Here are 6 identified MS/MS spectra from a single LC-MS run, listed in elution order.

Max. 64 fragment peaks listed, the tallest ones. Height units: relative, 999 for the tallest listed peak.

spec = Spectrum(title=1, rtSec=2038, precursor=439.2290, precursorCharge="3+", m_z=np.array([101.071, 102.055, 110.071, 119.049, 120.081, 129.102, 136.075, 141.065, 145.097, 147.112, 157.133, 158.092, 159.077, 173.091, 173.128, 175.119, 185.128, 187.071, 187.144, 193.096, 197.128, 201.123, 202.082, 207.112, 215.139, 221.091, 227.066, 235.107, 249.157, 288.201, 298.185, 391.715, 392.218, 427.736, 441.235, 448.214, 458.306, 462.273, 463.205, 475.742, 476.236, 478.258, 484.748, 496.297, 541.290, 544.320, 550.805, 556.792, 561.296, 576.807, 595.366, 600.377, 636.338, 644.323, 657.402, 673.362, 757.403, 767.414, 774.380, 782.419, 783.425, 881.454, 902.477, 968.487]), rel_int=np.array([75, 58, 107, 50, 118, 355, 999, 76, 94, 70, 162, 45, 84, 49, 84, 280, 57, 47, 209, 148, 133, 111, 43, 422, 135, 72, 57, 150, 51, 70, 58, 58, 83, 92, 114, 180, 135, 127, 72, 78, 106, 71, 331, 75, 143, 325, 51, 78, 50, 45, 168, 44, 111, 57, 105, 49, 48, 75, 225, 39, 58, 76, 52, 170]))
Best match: YAISNGDHGIIR
Estimated probability: 0.99
Protein match: Coatomer subunit alpha (A0A7M7H8T3)
Protein's organism: Nasonia vitripennis
Annotation: 110.07 (immonium H), 136.08 (immonium Y), 157.13 (int. AI-CO), 158.09 (y1-NH3), 173.13 (int. IS-CO), 175.12 (y1), 185.13 (int. AI), 201.12 (int. IS), 202.08 (int. SN), 207.11 (a2), 235.11 (b2), 288.20 (y2), 298.19 (y5++), 441.24 (y8++), 458.31 (y4), 475.74 (y9-H2O++), 476.24 (y9-NH3++), 484.75 (y9++), 541.29 (y10++), 576.81 (y11++), 595.37 (y5), 767.41 (y7), 881.45 (y8), 968.49 (y9)

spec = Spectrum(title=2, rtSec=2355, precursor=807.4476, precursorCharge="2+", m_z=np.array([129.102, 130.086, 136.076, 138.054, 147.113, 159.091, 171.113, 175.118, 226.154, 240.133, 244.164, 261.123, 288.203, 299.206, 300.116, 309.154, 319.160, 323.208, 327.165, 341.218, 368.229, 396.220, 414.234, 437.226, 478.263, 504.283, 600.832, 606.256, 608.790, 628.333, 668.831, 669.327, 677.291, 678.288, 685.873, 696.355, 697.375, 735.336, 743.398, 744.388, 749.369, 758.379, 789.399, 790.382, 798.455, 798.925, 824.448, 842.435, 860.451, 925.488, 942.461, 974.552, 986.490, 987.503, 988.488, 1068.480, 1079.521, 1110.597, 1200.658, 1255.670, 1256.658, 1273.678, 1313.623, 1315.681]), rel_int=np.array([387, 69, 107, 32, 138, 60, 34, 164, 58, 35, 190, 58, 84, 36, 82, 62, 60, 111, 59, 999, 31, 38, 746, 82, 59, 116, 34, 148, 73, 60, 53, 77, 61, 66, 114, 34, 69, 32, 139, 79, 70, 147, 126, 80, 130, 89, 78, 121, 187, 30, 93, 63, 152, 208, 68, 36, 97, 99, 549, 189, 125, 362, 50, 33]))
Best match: KGLDPEALTGKYPPK
Estimated probability: 0.99
Annotation: 129.10 (y1-H2O), 130.09 (y1-NH3), 136.08 (immonium Y), 147.11 (y1), 171.11 (int. GL), 226.15 (y2-H2O), 244.16 (y2), 261.12 (int. YP), 299.21 (b3), 323.21 (y3-H2O), 341.22 (y3), 396.22 (b4-H2O), 414.23 (b4), 504.28 (y4), 600.83 (y11++), 628.33 (b12-H2O++), 685.87 (b13++), 743.40 (y14++), 798.93 (prec-NH3++), 824.45 (b8), 925.49 (b9), 974.55 (y9), 1110.60 (b11), 1200.66 (y11), 1255.67 (b12-H2O), 1256.66 (b12-NH3), 1273.68 (b12), 1315.68 (y12)

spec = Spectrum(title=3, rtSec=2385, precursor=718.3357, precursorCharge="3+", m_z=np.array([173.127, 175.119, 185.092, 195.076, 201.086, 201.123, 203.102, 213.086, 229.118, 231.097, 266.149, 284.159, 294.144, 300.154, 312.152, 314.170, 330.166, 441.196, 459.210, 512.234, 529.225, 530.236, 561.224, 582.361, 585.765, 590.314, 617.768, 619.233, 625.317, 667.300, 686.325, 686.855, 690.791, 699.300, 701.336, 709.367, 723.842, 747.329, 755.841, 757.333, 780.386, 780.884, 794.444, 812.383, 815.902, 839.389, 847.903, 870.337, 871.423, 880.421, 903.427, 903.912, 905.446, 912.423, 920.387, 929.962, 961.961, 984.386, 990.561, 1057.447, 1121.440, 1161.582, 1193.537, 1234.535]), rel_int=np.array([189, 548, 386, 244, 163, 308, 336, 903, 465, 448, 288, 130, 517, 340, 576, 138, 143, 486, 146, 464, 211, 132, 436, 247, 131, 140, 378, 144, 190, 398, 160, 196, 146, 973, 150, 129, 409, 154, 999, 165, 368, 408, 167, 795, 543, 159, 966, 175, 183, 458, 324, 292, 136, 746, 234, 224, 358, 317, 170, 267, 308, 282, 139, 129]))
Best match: ETVEALIYLHNNHC[+57.0215]M[+15.9949]HR
Estimated probability: 0.99
Annotation: 173.13 (int. TV-CO), 175.12 (y1), 201.09 (int. EA), 201.12 (int. TV), 203.10 (a2), 213.09 (b2-H2O), 229.12 (int. VE), 231.10 (b2), 300.15 (int. VEA), 312.15 (b3-H2O), 314.17 (int. EAL), 330.17 (b3), 441.20 (b4-H2O), 459.21 (b4), 512.23 (b5-H2O), 529.23 (y8-CH4SO++), 530.24 (b5), 561.22 (y8++), 585.77 (y9-CH4SO++), 617.77 (y9++), 619.23 (y4), 625.32 (b6-H2O), 667.30 (y10-CH4SO++), 690.79 (y10-NH3++), 699.30 (y10++), 723.84 (y11-CH4SO++), 747.33 (y11-NH3++), 755.84 (y11++), 780.39 (y12-CH4SO++), 780.88 (y12-CH4SO++ iso1), 812.38 (y12++), 839.39 (b14-NH3++), 847.90 (b14++), 870.34 (y6), 880.42 (y14-CH4SO++), 903.43 (y14-H2O++), 903.91 (y14-NH3++), 912.42 (y14++), 920.39 (y7-CH4SO), 929.96 (y15-CH4SO++), 961.96 (y15++), 984.39 (y7), 1057.45 (y8-CH4SO), 1121.44 (y8), 1234.54 (y9)

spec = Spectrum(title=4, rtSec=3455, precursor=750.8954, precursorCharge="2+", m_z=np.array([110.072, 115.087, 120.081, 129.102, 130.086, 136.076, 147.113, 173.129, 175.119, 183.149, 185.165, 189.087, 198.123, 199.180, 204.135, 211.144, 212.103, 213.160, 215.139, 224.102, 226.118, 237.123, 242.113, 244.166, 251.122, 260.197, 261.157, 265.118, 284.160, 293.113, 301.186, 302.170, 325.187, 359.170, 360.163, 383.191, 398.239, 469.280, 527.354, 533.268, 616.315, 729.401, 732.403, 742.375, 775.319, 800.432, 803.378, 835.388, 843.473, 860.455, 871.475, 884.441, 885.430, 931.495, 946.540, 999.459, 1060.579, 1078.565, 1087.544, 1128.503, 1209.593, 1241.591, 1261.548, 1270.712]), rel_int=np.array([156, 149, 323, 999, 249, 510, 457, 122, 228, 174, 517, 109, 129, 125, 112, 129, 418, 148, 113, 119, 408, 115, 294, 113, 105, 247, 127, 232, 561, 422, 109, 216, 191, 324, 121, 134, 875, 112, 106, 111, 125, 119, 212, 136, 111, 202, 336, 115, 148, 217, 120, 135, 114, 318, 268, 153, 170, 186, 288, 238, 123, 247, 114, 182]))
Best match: RQWNLADDELLK
Estimated probability: 0.90
Protein match: 1,4-alpha-glucan branching enzyme (100118463, A0A7M7H6I2)
Protein's organism: Nasonia vitripennis
Annotation: 129.10 (y1-H2O), 130.09 (y1-NH3), 147.11 (y1), 260.20 (y2), 742.38 (prec-NH3++), 884.44 (b7), 999.46 (b8), 1128.50 (b9), 1241.59 (b10)
Probable second peptide in the scan: STLIDTAAIM[+15.9949]APPGK [z=2] - 189.09 (b2), 204.14 (y2), 301.19 (y3), 302.17 (b3), 398.24 (y4), 616.32 (y6), 800.43 (y8), 871.48 (y9), 1087.54 (y11)

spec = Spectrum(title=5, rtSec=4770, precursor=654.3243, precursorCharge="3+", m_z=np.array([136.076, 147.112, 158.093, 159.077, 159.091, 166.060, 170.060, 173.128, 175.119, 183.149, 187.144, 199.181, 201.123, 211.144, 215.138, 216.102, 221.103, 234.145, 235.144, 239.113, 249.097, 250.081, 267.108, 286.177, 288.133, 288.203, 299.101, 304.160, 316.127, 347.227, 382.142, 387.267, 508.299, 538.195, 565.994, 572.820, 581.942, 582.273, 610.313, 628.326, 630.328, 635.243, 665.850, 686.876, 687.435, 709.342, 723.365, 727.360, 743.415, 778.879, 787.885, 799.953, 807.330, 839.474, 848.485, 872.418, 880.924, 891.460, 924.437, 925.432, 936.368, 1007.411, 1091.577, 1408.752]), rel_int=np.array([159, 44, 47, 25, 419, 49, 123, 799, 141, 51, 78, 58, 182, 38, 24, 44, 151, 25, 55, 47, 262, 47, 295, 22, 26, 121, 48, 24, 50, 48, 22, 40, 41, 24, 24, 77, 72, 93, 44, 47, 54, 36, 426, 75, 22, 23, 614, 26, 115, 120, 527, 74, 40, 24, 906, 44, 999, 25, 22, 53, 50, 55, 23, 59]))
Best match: SIWEDGEETLREEVLR
Estimated probability: 0.99
Protein match: AAA+ ATPase domain-containing protein (100115023, A0A7M7GEU2)
Protein's organism: Nasonia vitripennis
Annotation: 158.09 (y1-NH3), 159.09 (immonium W), 173.13 (a2), 175.12 (y1), 187.14 (int. TL-CO), 201.12 (b2), 215.14 (int. TL), 288.13 (int. WE-CO), 288.20 (y2), 316.13 (int. WE), 387.27 (y3), 508.30 (y8++), 572.82 (y9++), 628.33 (y5-NH3), 665.85 (y11++), 723.37 (y12++), 778.88 (y13-H2O++), 787.89 (y13++), 872.42 (y14-NH3++), 880.92 (y14++)

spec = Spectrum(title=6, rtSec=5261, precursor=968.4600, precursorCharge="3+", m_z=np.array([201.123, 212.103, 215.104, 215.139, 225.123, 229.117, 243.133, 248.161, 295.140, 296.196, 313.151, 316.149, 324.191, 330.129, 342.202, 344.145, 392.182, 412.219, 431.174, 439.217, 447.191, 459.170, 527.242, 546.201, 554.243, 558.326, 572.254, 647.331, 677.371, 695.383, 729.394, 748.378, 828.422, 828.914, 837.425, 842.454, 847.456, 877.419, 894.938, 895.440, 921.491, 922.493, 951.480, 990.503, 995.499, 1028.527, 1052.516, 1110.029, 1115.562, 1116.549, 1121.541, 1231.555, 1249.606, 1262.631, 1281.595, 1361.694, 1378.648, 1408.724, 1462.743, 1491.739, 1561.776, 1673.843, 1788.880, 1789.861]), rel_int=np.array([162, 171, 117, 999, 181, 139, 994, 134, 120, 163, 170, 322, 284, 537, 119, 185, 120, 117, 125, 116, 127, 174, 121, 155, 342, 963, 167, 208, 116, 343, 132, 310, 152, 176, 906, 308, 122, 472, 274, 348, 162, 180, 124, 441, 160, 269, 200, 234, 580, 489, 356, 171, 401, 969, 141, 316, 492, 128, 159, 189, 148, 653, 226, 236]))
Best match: ELVDDLDDSIDPNTVFSWFHPNVTK
Estimated probability: 0.99
Protein match: Ras GTPase-activating protein 1 (A0A7M7Q9Z1)
Protein's organism: Nasonia vitripennis
Annotation: 201.12 (int. SI), 212.10 (int. PN), 215.10 (int. VD), 215.14 (a2), 225.12 (b2-H2O), 229.12 (int. DL), 243.13 (b2), 248.16 (y2), 295.14 (int. PNT-H2O), 313.15 (int. PNT), 324.19 (b3-H2O), 330.13 (int. VDD), 342.20 (b3), 344.15 (int. DDL), 412.22 (int. PNTV), 431.17 (int. LDDS), 439.22 (b4-H2O), 459.17 (int. DDLD), 554.24 (b5-H2O), 558.33 (y5), 572.25 (b5), 677.37 (y6-H2O), 695.38 (y6), 828.42 (y14-H2O++), 828.91 (y14-NH3++), 837.43 (y14++), 842.45 (y7), 894.94 (y15++), 895.44 (y15++ iso1), 951.48 (y16++), 1028.53 (y8), 1052.52 (y18++), 1110.03 (y19++), 1115.56 (y9), 1262.63 (y10), 1281.60 (y22++), 1361.69 (y11), 1378.65 (y24-H2O++), 1462.74 (y12), 1673.84 (y14), 1788.88 (y15)
Probable second peptide in the scan: SVEMLEQMIETGMNVAR [z=2] - 316.15 (b3), 447.19 (b4), 647.33 (y6), 748.38 (y7), 877.42 (y8), 990.50 (y9), 1121.54 (y10), 1249.61 (y11)

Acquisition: The sample comes from Nasonia vitripennis. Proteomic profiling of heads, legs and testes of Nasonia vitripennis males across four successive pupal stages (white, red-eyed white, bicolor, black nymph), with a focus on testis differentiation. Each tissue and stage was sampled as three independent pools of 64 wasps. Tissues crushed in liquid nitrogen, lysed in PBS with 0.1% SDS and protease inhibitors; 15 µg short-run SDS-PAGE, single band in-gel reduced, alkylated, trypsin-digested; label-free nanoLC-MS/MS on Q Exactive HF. Proteins were cut into peptides with trypsin. Analysis was carried out on Q Exactive HF.